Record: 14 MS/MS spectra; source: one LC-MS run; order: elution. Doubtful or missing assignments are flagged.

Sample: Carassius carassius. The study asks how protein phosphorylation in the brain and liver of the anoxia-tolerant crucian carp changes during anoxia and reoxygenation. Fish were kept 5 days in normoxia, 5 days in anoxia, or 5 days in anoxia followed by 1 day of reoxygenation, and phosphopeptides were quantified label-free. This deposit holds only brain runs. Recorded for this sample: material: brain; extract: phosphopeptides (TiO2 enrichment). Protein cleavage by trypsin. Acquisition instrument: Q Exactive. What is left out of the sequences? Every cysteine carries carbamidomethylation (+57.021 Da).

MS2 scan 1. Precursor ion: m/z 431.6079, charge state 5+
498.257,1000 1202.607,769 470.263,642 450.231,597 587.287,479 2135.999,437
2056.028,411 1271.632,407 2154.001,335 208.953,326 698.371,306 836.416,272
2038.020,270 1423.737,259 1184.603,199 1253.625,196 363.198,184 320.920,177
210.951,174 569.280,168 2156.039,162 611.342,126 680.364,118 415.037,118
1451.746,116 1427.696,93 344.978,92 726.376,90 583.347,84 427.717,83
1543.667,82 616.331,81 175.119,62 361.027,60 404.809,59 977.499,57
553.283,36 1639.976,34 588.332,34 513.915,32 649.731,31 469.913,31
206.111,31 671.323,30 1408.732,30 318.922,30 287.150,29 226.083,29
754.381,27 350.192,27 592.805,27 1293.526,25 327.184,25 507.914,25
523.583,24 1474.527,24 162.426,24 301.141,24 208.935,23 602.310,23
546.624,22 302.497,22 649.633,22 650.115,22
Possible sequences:
  FRGHLSSS[Phospho]PQRPHHSSTR: likely
  FRGHLSS[Phospho]SPQRPHHSSTR: long shot
Annotated peaks, assuming the first:
498.257,1000 [b4] 1202.607,769 [y10] 470.263,642 [a4] 450.231,597 [y4] 587.287,479 [y5] 2135.999,437 [?]
2056.028,411 [?] 1271.632,407 [y11-H3PO4] 2154.001,335 [prec] 208.953,326 [?] 698.371,306 [b6] 836.416,272 [?]
2038.020,270 [?] 1423.737,259 [?] 1184.603,199 [y10-H2O] 1253.625,196 [?] 363.198,184 [y3] 320.920,177 [?]
210.951,174 [?] 569.280,168 [y5-H2O] 2156.039,162 [?] 611.342,126 [b5] 680.364,118 [b6-H2O] 415.037,118 [?]
1451.746,116 [?] 1427.696,93 [?] 344.978,92 [?] 726.376,90 [?] 583.347,84 [a5] 427.717,83 [b8-H3PO4++]
1543.667,82 [y13] 616.331,81 [int(PQRPH)] 175.119,62 [y1] 361.027,60 [?] 404.809,59 [?] 977.499,57 [y8]
553.283,36 [y9++] 1639.976,34 [?] 588.332,34 [?] 513.915,32 [?] 649.731,31 [?] 469.913,31 [?]
206.111,31 [?] 671.323,30 [?] 1408.732,30 [?] 318.922,30 [?] 287.150,29 [b2-NH3] 226.083,29 [?]
754.381,27 [?] 350.192,27 [?] 592.805,27 [y10-H2O++] 1293.526,25 [?] 327.184,25 [?] 507.914,25 [?]
523.583,24 [?] 1474.527,24 [?] 162.426,24 [?] 301.141,24 [?] 208.935,23 [?] 602.310,23 [?]
546.624,22 [?] 302.497,22 [?] 649.633,22 [?] 650.115,22 [?]

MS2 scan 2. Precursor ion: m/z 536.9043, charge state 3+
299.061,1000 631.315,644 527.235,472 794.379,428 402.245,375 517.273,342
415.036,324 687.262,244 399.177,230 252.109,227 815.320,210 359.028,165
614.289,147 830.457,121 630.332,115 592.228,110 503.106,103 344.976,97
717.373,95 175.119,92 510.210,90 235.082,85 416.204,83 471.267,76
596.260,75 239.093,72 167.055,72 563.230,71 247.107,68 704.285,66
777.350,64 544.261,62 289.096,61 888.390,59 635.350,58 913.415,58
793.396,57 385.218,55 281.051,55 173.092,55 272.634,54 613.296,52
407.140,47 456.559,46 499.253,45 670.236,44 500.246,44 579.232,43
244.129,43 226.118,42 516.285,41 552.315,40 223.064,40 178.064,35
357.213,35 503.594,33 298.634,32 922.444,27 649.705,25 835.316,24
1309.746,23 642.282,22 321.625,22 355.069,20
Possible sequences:
  NHFQCQYNN[Deamidated]NIR: near certain
PTMs: deamidation on N9
Backbone bonds with an ion: 9 of 11
Residues the ladder does not order: N1-H2, N10-I11
Annotated peaks:
299.061,1000 [?] 631.315,644 [y5] 527.235,472 [b4] 794.379,428 [y6] 402.245,375 [y3] 517.273,342 [y4]
415.036,324 [?] 687.262,244 [b5] 399.177,230 [b3] 252.109,227 [b2] 815.320,210 [b6] 359.028,165 [?]
614.289,147 [y5-NH3] 830.457,121 [?] 630.332,115 [?] 592.228,110 [?] 503.106,103 [?] 344.976,97 [?]
717.373,95 [?] 175.119,92 [y1] 510.210,90 [b4-NH3] 235.082,85 [b2-NH3] 416.204,83 [?] 471.267,76 [?]
596.260,75 [?] 239.093,72 [?] 167.055,72 [?] 563.230,71 [?] 247.107,68 [?] 704.285,66 [?]
777.350,64 [y6-NH3] 544.261,62 [?] 289.096,61 [int(QC)] 888.390,59 [?] 635.350,58 [?] 913.415,58 [?]
793.396,57 [?] 385.218,55 [y3-NH3] 281.051,55 [?] 173.092,55 [?] 272.634,54 [?] 613.296,52 [?]
407.140,47 [?] 456.559,46 [?] 499.253,45 [?] 670.236,44 [b5-NH3] 500.246,44 [y4-NH3] 579.232,43 [?]
244.129,43 [?] 226.118,42 [?] 516.285,41 [?] 552.315,40 [?] 223.064,40 [?] 178.064,35 [?]
357.213,35 [?] 503.594,33 [?] 298.634,32 [?] 922.444,27 [y7] 649.705,25 [?] 835.316,24 [?]
1309.746,23 [?] 642.282,22 [?] 321.625,22 [?] 355.069,20 [?]

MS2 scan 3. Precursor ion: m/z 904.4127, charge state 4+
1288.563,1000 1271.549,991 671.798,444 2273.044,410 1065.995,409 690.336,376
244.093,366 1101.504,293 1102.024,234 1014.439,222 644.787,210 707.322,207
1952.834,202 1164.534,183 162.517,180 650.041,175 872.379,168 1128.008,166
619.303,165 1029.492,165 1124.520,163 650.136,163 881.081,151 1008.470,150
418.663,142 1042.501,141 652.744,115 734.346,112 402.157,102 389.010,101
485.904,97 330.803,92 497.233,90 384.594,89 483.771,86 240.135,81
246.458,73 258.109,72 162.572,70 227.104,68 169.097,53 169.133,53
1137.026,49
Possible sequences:
  DQETSQPAEAGEAPADGQTIEKAPENEEASQEQK with an M+2 precursor: toss-up
Annotated peaks:
1288.563,1000 [y11] 1271.549,991 [y11-NH3] 671.798,444 [y12-NH3++] 2273.044,410 [?] 1065.995,409 [y19++] 690.336,376 [y6]
244.093,366 [b2] 1101.504,293 [y20++] 1102.024,234 [?] 1014.439,222 [?] 644.787,210 [y11++] 707.322,207 [?]
1952.834,202 [?] 1164.534,183 [?] 162.517,180 [?] 650.041,175 [?] 872.379,168 [?] 1128.008,166 [?]
619.303,165 [y5] 1029.492,165 [?] 1124.520,163 [?] 650.136,163 [?] 881.081,151 [?] 1008.470,150 [y18++]
418.663,142 [?] 1042.501,141 [?] 652.744,115 [?] 734.346,112 [?] 402.157,102 [?] 389.010,101 [?]
485.904,97 [?] 330.803,92 [?] 497.233,90 [?] 384.594,89 [?] 483.771,86 [?] 240.135,81 [int(APA)]
246.458,73 [?] 258.109,72 [int(QE)] 162.572,70 [?] 227.104,68 [int(PE)] 169.097,53 [int(PA)] 169.133,53 [?]
1137.026,49 [?]

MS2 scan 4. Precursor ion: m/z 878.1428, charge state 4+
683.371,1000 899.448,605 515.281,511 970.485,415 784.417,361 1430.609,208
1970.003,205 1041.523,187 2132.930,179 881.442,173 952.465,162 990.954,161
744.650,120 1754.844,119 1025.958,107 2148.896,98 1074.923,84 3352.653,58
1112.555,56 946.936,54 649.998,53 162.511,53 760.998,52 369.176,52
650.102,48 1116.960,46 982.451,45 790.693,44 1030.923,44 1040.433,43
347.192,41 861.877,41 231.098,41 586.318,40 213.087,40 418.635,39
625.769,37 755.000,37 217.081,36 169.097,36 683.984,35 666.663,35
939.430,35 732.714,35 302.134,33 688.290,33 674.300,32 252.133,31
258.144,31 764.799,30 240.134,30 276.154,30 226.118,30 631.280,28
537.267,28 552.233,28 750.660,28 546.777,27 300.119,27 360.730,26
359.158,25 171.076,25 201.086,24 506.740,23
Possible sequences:
  T[Phospho]PAES[Phospho]PKTESKPDPPPTSASTEAAADTPAPAAEK with an M+2 precursor: toss-up
  T[Phospho]PAESPKTES[Phospho]KPDPPPTSASTEAAADTPAPAAEK with an M+2 precursor: long shot
  TPAES[Phospho]PKTES[Phospho]KPDPPPTSASTEAAADTPAPAAEK with an M+2 precursor: long shot
  T[Phospho]PAESPKT[Phospho]ESKPDPPPTSASTEAAADTPAPAAEK with an M+2 precursor: long shot
Annotated peaks, assuming the first:
683.371,1000 [y7] 899.448,605 [y9] 515.281,511 [y5] 970.485,415 [y10] 784.417,361 [y8] 1430.609,208 [b13-H3PO4]
1970.003,205 [?] 1041.523,187 [y11] 2132.930,179 [?] 881.442,173 [y9-H2O] 952.465,162 [y10-H2O] 990.954,161 [b19-H3PO4++]
744.650,120 [?] 1754.844,119 [?] 1025.958,107 [?] 2148.896,98 [?] 1074.923,84 [?] 3352.653,58 [?]
1112.555,56 [y12] 946.936,54 [?] 649.998,53 [?] 162.511,53 [?] 760.998,52 [?] 369.176,52 [int(PAAE)]
650.102,48 [?] 1116.960,46 [?] 982.451,45 [?] 790.693,44 [?] 1030.923,44 [b19-H2O++] 1040.433,43 [?]
347.192,41 [y3] 861.877,41 [?] 231.098,41 [int(TE)] 586.318,40 [y6] 213.087,40 [int(PD)] 418.635,39 [?]
625.769,37 [?] 755.000,37 [?] 217.081,36 [int(ES)] 169.097,36 [int(PA)] 683.984,35 [?] 666.663,35 [?]
939.430,35 [?] 732.714,35 [?] 302.134,33 [int(TEA)] 688.290,33 [?] 674.300,32 [?] 252.133,31 [b3-H3PO4]
258.144,31 [y5++] 764.799,30 [b13++] 240.134,30 [int(APA)] 276.154,30 [y2] 226.118,30 [?] 631.280,28 [?]
537.267,28 [int(PAPAAE)] 552.233,28 [?] 750.660,28 [?] 546.777,27 [?] 300.119,27 [?] 360.730,26 [?]
359.158,25 [int(AADT)] 171.076,25 [?] 201.086,24 [int(AE)] 506.740,23 [?]

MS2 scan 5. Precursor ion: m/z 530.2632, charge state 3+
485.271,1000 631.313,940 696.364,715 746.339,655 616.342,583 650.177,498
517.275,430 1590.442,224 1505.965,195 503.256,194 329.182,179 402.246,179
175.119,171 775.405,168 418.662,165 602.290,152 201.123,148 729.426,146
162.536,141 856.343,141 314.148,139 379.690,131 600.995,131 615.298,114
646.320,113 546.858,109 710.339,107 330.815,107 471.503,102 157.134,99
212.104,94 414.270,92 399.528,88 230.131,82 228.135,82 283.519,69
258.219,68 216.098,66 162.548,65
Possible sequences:
  KGEGLPNFDNN[Deamidated]NIR: very likely
PTMs: deamidation on N11
Backbone bonds with an ion: 7 of 13
Residues the ladder does not order: K1-L5, P6-N7, N12-I13
Annotated peaks:
485.271,1000 [b5] 631.313,940 [y5] 696.364,715 [b7] 746.339,655 [y6] 616.342,583 [?] 650.177,498 [?]
517.275,430 [y4] 1590.442,224 [?] 1505.965,195 [?] 503.256,194 [?] 329.182,179 [?] 402.246,179 [y3]
175.119,171 [y1] 775.405,168 [?] 418.662,165 [?] 602.290,152 [?] 201.123,148 [?] 729.426,146 [?]
162.536,141 [?] 856.343,141 [?] 314.148,139 [?] 379.690,131 [?] 600.995,131 [?] 615.298,114 [?]
646.320,113 [?] 546.858,109 [?] 710.339,107 [?] 330.815,107 [?] 471.503,102 [?] 157.134,99 [?]
212.104,94 [int(PN)] 414.270,92 [?] 399.528,88 [?] 230.131,82 [?] 228.135,82 [int(NI)] 283.519,69 [?]
258.219,68 [?] 216.098,66 [?] 162.548,65 [?]

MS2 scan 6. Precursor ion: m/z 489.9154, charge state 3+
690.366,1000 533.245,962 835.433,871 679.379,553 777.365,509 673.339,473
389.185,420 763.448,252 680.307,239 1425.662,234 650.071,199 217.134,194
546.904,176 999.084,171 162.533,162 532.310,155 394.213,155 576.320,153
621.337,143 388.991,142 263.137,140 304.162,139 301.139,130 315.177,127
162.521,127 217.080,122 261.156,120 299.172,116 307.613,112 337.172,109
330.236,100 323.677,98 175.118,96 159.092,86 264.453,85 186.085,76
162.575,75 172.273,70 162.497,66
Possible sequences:
  KRSFGNPFDWGR with an M+1 precursor: very likely
PTMs: none
Backbone bonds with an ion: 5 of 11
Residues the ladder does not order: K1-G5, D9-G11
Annotated peaks:
690.366,1000 [b6] 533.245,962 [y4] 835.433,871 [?] 679.379,553 [?] 777.365,509 [y6] 673.339,473 [b6-NH3]
389.185,420 [y6++] 763.448,252 [?] 680.307,239 [y5] 1425.662,234 [?] 650.071,199 [?] 217.134,194 [?]
546.904,176 [?] 999.084,171 [?] 162.533,162 [?] 532.310,155 [?] 394.213,155 [b7++] 576.320,153 [b5]
621.337,143 [?] 388.991,142 [?] 263.137,140 [?] 304.162,139 [?] 301.139,130 [?] 315.177,127 [?]
162.521,127 [?] 217.080,122 [?] 261.156,120 [?] 299.172,116 [?] 307.613,112 [?] 337.172,109 [b6-NH3++]
330.236,100 [?] 323.677,98 [?] 175.118,96 [y1] 159.092,86 [imm W] 264.453,85 [?] 186.085,76 [?]
162.575,75 [?] 172.273,70 [?] 162.497,66 [?]

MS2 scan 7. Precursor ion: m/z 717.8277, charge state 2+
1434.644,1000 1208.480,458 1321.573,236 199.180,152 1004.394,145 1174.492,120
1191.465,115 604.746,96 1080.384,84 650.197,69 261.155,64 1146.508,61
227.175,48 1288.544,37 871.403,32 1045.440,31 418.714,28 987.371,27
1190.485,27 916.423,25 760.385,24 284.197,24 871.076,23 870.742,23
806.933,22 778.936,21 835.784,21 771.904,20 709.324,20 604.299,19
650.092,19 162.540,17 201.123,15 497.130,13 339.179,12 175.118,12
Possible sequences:
  LLGFGYNEEENK + a sodium ion in place of a proton (+21.982 Da) (site open): very likely
Annotated peaks:
1434.644,1000 [prec] 1208.480,458 [y10] 1321.573,236 [y11] 199.180,152 [a2] 1004.394,145 [y8] 1174.492,120 [b10]
1191.465,115 [y10-NH3] 604.746,96 [y10++] 1080.384,84 [?] 650.197,69 [?] 261.155,64 [y2] 1146.508,61 [a10]
227.175,48 [b2] 1288.544,37 [b11] 871.403,32 [?] 1045.440,31 [?] 418.714,28 [?] 987.371,27 [y8-NH3]
1190.485,27 [?] 916.423,25 [b8] 760.385,24 [?] 284.197,24 [b3] 871.076,23 [?] 870.742,23 [?]
806.933,22 [?] 778.936,21 [?] 835.784,21 [?] 771.904,20 [?] 709.324,20 [?] 604.299,19 [?]
650.092,19 [?] 162.540,17 [?] 201.123,15 [?] 497.130,13 [?] 339.179,12 [?] 175.118,12 [?]

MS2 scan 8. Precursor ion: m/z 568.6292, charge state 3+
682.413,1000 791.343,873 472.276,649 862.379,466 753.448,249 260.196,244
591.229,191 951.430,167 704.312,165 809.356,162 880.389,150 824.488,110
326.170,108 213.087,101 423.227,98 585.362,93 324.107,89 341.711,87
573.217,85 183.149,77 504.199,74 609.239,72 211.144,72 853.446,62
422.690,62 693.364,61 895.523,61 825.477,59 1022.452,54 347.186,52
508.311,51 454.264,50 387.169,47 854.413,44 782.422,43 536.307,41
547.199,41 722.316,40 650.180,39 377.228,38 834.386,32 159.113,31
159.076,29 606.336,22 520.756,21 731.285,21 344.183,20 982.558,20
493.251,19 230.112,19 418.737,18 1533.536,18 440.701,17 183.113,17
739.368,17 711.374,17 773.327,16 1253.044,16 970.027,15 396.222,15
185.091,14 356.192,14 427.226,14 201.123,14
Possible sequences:
  RS[Phospho]PTSLSAAAPLPDLK: near certain
PTMs: phosphorylation on S2
Backbone bonds with an ion: 10 of 15
Residues the ladder does not order: R1-S2, P3-S5, P13-D14, L15-K16
Annotated peaks:
682.413,1000 [y6] 791.343,873 [b7-H2O] 472.276,649 [y4] 862.379,466 [b8-H2O] 753.448,249 [y7] 260.196,244 [y2]
591.229,191 [b5-H2O] 951.430,167 [b9] 704.312,165 [b6-H2O] 809.356,162 [b7] 880.389,150 [b8] 824.488,110 [y8]
326.170,108 [int(LPD)] 213.087,101 [int(PD)] 423.227,98 [int(PLPD)] 585.362,93 [y5] 324.107,89 [b2] 341.711,87 [y6++]
573.217,85 [?] 183.149,77 [int(PL-CO)] 504.199,74 [b4-H2O] 609.239,72 [b5] 211.144,72 [int(PL)] 853.446,62 [b9-H3PO4]
422.690,62 [?] 693.364,61 [?] 895.523,61 [y9] 825.477,59 [?] 1022.452,54 [?] 347.186,52 [?]
508.311,51 [?] 454.264,50 [y4-H2O] 387.169,47 [?] 854.413,44 [?] 782.422,43 [b8-H3PO4] 536.307,41 [int(PLPDL)]
547.199,41 [?] 722.316,40 [b6] 650.180,39 [?] 377.228,38 [y7++] 834.386,32 [?] 159.113,31 [?]
159.076,29 [int(SA)] 606.336,22 [?] 520.756,21 [?] 731.285,21 [?] 344.183,20 [?] 982.558,20 [y10]
493.251,19 [?] 230.112,19 [int(SAA)] 418.737,18 [?] 1533.536,18 [?] 440.701,17 [b8++] 183.113,17 [int(SL-H2O)]
739.368,17 [?] 711.374,17 [b7-H3PO4] 773.327,16 [?] 1253.044,16 [?] 970.027,15 [?] 396.222,15 [?]
185.091,14 [int(PD-CO)] 356.192,14 [b7-H3PO4++] 427.226,14 [b9-H3PO4++] 201.123,14 [int(SL)]

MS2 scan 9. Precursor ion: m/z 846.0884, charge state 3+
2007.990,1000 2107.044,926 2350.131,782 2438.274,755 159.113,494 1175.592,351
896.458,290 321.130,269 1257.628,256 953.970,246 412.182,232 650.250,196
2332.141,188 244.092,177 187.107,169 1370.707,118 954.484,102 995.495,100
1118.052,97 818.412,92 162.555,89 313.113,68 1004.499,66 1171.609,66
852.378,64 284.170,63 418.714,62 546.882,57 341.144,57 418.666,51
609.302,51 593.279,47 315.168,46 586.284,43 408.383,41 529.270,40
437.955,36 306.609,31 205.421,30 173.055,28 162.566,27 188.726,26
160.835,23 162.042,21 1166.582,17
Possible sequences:
  SVDGAVTN[Deamidated]GVHQLSSSEVEELLHK: very likely
PTMs: deamidation on N8
Backbone bonds with an ion: 10 of 23
Residues the ladder does not order: S1-V2, G4-A5, G9-V10, H11-Q12, S14-L22, H23-K24
Annotated peaks:
2007.990,1000 [y18] 2107.044,926 [y19] 2350.131,782 [y22] 2438.274,755 [?] 159.113,494 [a2] 1175.592,351 [y22++]
896.458,290 [y16++] 321.130,269 [?] 1257.628,256 [y11] 953.970,246 [y17++] 412.182,232 [b5-H2O] 650.250,196 [?]
2332.141,188 [y22-H2O] 244.092,177 [int(DGA)] 187.107,169 [b2] 1370.707,118 [y12] 954.484,102 [?] 995.495,100 [y18-H2O++]
1118.052,97 [y21++] 818.412,92 [y14++] 162.555,89 [?] 313.113,68 [?] 1004.499,66 [y18++] 1171.609,66 [?]
852.378,64 [?] 284.170,63 [y2] 418.714,62 [?] 546.882,57 [?] 341.144,57 [b4-H2O] 418.666,51 [?]
609.302,51 [?] 593.279,47 [?] 315.168,46 [?] 586.284,43 [?] 408.383,41 [?] 529.270,40 [?]
437.955,36 [?] 306.609,31 [?] 205.421,30 [?] 173.055,28 [int(DG)] 162.566,27 [?] 188.726,26 [?]
160.835,23 [?] 162.042,21 [?] 1166.582,17 [y22-H2O++]

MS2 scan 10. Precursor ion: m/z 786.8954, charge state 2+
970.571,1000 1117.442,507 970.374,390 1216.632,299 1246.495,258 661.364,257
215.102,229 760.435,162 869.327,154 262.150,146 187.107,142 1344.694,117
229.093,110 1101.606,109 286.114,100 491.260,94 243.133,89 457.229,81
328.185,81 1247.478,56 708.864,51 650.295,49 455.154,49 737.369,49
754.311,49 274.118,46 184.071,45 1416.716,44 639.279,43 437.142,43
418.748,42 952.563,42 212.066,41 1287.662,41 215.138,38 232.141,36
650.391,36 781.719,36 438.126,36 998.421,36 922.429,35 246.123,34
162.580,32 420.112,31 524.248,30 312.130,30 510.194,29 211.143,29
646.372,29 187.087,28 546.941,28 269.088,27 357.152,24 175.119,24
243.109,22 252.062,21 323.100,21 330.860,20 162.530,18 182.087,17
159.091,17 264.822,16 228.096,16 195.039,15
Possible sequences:
  NNGADMPIVGLGTWK: near certain
PTMs: none
Backbone bonds with an ion: 8 of 14
Residues the ladder does not order: P7-I8, G10-L11, G12-K15
Annotated peaks:
970.571,1000 [y9] 1117.442,507 [?] 970.374,390 [?] 1216.632,299 [y11] 1246.495,258 [?] 661.364,257 [y6]
215.102,229 [?] 760.435,162 [y7] 869.327,154 [?] 262.150,146 [?] 187.107,142 [?] 1344.694,117 [y13]
229.093,110 [b2] 1101.606,109 [y10] 286.114,100 [b3] 491.260,94 [y4] 243.133,89 [?] 457.229,81 [?]
328.185,81 [?] 1247.478,56 [?] 708.864,51 [?] 650.295,49 [?] 455.154,49 [b5-NH3] 737.369,49 [?]
754.311,49 [?] 274.118,46 [?] 184.071,45 [?] 1416.716,44 [?] 639.279,43 [?] 437.142,43 [?]
418.748,42 [?] 952.563,42 [y9-H2O] 212.066,41 [b2-NH3] 1287.662,41 [y12] 215.138,38 [?] 232.141,36 [?]
650.391,36 [?] 781.719,36 [?] 438.126,36 [?] 998.421,36 [?] 922.429,35 [?] 246.123,34 [?]
162.580,32 [?] 420.112,31 [?] 524.248,30 [?] 312.130,30 [?] 510.194,29 [?] 211.143,29 [int(PI)]
646.372,29 [?] 187.087,28 [?] 546.941,28 [?] 269.088,27 [b3-NH3] 357.152,24 [b4] 175.119,24 [?]
243.109,22 [int(NGA)] 252.062,21 [?] 323.100,21 [?] 330.860,20 [?] 162.530,18 [?] 182.087,17 [?]
159.091,17 [imm W] 264.822,16 [?] 228.096,16 [?] 195.039,15 [?]

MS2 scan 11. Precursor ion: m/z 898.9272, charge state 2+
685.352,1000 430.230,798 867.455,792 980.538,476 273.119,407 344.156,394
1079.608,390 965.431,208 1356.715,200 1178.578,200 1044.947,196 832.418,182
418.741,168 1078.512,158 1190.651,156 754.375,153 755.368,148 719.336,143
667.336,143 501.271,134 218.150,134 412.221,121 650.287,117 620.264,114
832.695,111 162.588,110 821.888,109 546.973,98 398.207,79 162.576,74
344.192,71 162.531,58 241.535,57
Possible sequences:
  SGQAFEVILS[Phospho]PSAPDAK: near certain
PTMs: phosphorylation on S10
Backbone bonds with an ion: 9 of 16
Residues the ladder does not order: S1-Q3, F5-E6, L9-S10, P11-S12, P14-D15, A16-K17
Annotated peaks:
685.352,1000 [y7] 430.230,798 [y4] 867.455,792 [y9-H3PO4] 980.538,476 [y10-H3PO4] 273.119,407 [b3] 344.156,394 [b4]
1079.608,390 [y11-H3PO4] 965.431,208 [y9] 1356.715,200 [?] 1178.578,200 [?] 1044.947,196 [?] 832.418,182 [b8]
418.741,168 [?] 1078.512,158 [y10] 1190.651,156 [?] 754.375,153 [y8-H3PO4] 755.368,148 [?] 719.336,143 [b7]
667.336,143 [y7-H2O] 501.271,134 [y5] 218.150,134 [y2] 412.221,121 [y4-H2O] 650.287,117 [?] 620.264,114 [b6]
832.695,111 [?] 162.588,110 [?] 821.888,109 [?] 546.973,98 [?] 398.207,79 [?] 162.576,74 [?]
344.192,71 [?] 162.531,58 [?] 241.535,57 [?]

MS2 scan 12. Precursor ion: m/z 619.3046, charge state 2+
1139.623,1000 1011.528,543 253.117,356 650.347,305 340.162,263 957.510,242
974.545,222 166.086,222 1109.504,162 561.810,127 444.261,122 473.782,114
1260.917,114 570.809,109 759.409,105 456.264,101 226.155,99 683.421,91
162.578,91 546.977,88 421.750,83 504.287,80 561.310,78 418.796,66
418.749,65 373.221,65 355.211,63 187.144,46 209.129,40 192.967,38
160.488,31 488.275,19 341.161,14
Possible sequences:
  KPFKLS[Phospho]GFSF: near certain
PTMs: phosphorylation on S6
Backbone bonds with an ion: 5 of 9
Residues the ladder does not order: K4-F8
Annotated peaks:
1139.623,1000 [?] 1011.528,543 [y9-H3PO4] 253.117,356 [y2] 650.347,305 [?] 340.162,263 [?] 957.510,242 [?]
974.545,222 [b9-H3PO4] 166.086,222 [y1] 1109.504,162 [y9] 561.810,127 [?] 444.261,122 [b8-H3PO4++] 473.782,114 [?]
1260.917,114 [?] 570.809,109 [?] 759.409,105 [?] 456.264,101 [?] 226.155,99 [b2] 683.421,91 [b6-H3PO4]
162.578,91 [?] 546.977,88 [?] 421.750,83 [?] 504.287,80 [?] 561.310,78 [?] 418.796,66 [?]
418.749,65 [?] 373.221,65 [b3] 355.211,63 [b3-H2O] 187.144,46 [?] 209.129,40 [b2-NH3] 192.967,38 [?]
160.488,31 [?] 488.275,19 [?] 341.161,14 [?]

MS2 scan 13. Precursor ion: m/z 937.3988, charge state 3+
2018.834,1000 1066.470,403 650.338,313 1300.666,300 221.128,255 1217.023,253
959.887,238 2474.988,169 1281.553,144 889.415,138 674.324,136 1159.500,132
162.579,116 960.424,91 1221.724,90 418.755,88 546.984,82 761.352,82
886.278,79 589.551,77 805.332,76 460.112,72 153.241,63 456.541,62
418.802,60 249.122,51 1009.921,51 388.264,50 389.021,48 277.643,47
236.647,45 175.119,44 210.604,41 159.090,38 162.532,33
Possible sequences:
  TFEDWLTDDVNSYQNAGASGAQENR and a sodium ion in place of a proton (+21.982 Da), position not fixed by the fragments: toss-up
Annotated peaks:
2018.834,1000 [y19] 1066.470,403 [y20++] 650.338,313 [?] 1300.666,300 [?] 221.128,255 [a2] 1217.023,253 [y22++]
959.887,238 [?] 2474.988,169 [?] 1281.553,144 [y23++] 889.415,138 [y9] 674.324,136 [y6] 1159.500,132 [y21++]
162.579,116 [?] 960.424,91 [?] 1221.724,90 [?] 418.755,88 [?] 546.984,82 [?] 761.352,82 [y7]
886.278,79 [?] 589.551,77 [?] 805.332,76 [?] 460.112,72 [?] 153.241,63 [?] 456.541,62 [?]
418.802,60 [?] 249.122,51 [b2] 1009.921,51 [y19++] 388.264,50 [?] 389.021,48 [?] 277.643,47 [?]
236.647,45 [?] 175.119,44 [y1] 210.604,41 [?] 159.090,38 [imm W] 162.532,33 [?]

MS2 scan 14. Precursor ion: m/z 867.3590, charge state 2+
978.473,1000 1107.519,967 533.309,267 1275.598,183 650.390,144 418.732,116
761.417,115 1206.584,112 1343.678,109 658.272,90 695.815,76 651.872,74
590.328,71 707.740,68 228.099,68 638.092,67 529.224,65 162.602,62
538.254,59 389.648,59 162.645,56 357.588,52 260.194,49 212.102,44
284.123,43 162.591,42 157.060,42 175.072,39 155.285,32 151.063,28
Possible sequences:
  SSADS[Phospho]VEGCLDCLLK: toss-up
  SS[Phospho]ADSVEGCLDCLLK: long shot
  S[Phospho]SADSVEGCLDCLLK: long shot
Annotated peaks, assuming the first:
978.473,1000 [y8] 1107.519,967 [y9] 533.309,267 [y4] 1275.598,183 [y11-H3PO4] 650.390,144 [?] 418.732,116 [?]
761.417,115 [y6] 1206.584,112 [y10] 1343.678,109 [?] 658.272,90 [b7-H3PO4] 695.815,76 [y12-H3PO4++] 651.872,74 [?]
590.328,71 [?] 707.740,68 [?] 228.099,68 [b3-H2O] 638.092,67 [?] 529.224,65 [b6-H3PO4] 162.602,62 [?]
538.254,59 [?] 389.648,59 [?] 162.645,56 [?] 357.588,52 [?] 260.194,49 [y2] 212.102,44 [?]
284.123,43 [?] 162.591,42 [?] 157.060,42 [b2-H2O] 175.072,39 [b2] 155.285,32 [?] 151.063,28 [?]